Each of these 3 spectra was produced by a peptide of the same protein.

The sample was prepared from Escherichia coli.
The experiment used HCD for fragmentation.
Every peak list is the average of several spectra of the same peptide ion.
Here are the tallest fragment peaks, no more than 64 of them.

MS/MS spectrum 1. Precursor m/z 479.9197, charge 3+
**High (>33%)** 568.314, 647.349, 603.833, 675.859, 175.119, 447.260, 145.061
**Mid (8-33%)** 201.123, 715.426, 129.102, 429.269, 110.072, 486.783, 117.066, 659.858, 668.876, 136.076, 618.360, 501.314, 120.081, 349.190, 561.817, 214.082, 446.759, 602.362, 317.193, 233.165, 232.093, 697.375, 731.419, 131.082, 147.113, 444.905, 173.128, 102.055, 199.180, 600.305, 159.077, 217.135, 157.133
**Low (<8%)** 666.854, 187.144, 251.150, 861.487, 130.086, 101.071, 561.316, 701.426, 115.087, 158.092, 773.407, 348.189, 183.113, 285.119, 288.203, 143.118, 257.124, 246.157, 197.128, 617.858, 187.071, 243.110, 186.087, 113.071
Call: SGSAYDRVTALAAR
Match probability: 0.99
Fragment ions:
a2 117.066
int(SA-CO) 131.082
immonium Y 136.076
b2 145.061
y1-NH3 158.092
int(SA) 159.077
int(VT-CO) 173.128
y1 175.119
int(VT-H2O) 183.113
int(VT) 201.123
b3-H2O 214.082
b3 232.093
y2 246.157
b4-H2O 285.119
y3 317.193
y8(2+) 429.269
y9(2+) 486.783
y5 501.314
y10(2+) 568.314
y6 602.362
y11(2+) 603.833
y12(2+) 647.349
y13-H2O(2+) 666.854
y13(2+) 675.859
y7 701.426

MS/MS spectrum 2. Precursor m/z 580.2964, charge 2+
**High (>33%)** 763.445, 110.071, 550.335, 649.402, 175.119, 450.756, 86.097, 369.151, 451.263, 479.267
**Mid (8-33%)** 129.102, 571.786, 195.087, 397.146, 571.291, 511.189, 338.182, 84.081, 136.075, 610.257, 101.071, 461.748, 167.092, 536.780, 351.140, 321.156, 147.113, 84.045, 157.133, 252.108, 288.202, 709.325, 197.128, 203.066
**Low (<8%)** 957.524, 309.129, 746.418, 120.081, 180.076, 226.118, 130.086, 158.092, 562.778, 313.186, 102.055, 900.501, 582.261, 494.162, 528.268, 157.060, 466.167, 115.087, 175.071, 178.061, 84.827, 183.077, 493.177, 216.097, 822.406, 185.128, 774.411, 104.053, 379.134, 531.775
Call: SN(deam)GHNVVIYR
Match probability: 0.99
Fragment ions:
immonium L/I 86.097
immonium H 110.071
immonium Y 136.075
y1-NH3 158.092
int(GH-CO) 167.092
a2 175.071
y1 175.119
int(GH) 195.087
b2 203.066
int(HN) 252.108
int(GHN) 309.129
int(NVV) 313.186
y2-NH3 321.156
y2 338.182
a4 369.151
b4-H2O 379.134
b4 397.146
y7(2+) 450.756
y3 451.263
y8(2+) 479.267
b5-H2O 493.177
b5-NH3 494.162
b5 511.189
y9-NH3(2+) 528.268
y9(2+) 536.780
y4 550.335
parent-H2O(2+) 571.291
parent-NH3(2+) 571.786
a6 582.261
b6 610.257
y5 649.402
b7 709.325
y6-NH3 746.418
y6 763.445
b8 822.406
y7 900.501
y8 957.524

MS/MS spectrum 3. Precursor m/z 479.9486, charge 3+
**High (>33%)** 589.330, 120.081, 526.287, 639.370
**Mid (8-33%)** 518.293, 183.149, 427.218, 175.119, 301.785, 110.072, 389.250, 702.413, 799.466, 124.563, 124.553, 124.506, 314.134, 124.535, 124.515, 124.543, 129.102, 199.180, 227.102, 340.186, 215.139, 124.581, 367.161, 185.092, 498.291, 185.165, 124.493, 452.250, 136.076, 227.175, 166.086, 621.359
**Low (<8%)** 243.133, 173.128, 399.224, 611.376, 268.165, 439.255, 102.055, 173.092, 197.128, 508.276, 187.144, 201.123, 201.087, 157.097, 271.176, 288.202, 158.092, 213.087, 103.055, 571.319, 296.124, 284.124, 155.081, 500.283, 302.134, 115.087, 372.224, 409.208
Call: SPELVLPIAETLR
Match probability: 0.99
Fragment ions:
immonium E 102.055
a2 157.097
y1-NH3 158.092
int(AE-CO) 173.092
y1 175.119
b2 185.092
int(TL-CO) 187.144
int(TL-H2O) 197.128
int(AE) 201.087
int(TL) 215.139
int(PE) 227.102
int(EL) 243.133
y2-NH3 271.176
int(AET-H2O) 284.124
y2 288.202
b3-H2O 296.124
int(AET) 302.134
b3 314.134
int(PEL) 340.186
y3-NH3 372.224
y3 389.250
a4 399.224
b4-H2O 409.208
b4 427.218
int(PELV) 439.255
a5 498.291
y4-H2O 500.283
b5-H2O 508.276
y4 518.293
b5 526.287
y5-H2O 571.319
y5 589.330
a6 611.376
b6-H2O 621.359
b6 639.370
y6 702.413
y7 799.466

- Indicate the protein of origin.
  Bifunctional protein TrpGD (trpGD, P00904).

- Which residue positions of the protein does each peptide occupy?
  SNGHNVVIYR (23-32), SPELVLPIAETLR (394-406), SGSAYDRVTALAAR (517-530).

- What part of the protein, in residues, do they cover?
  They cover 7% of the protein, 37 of its 531 residues.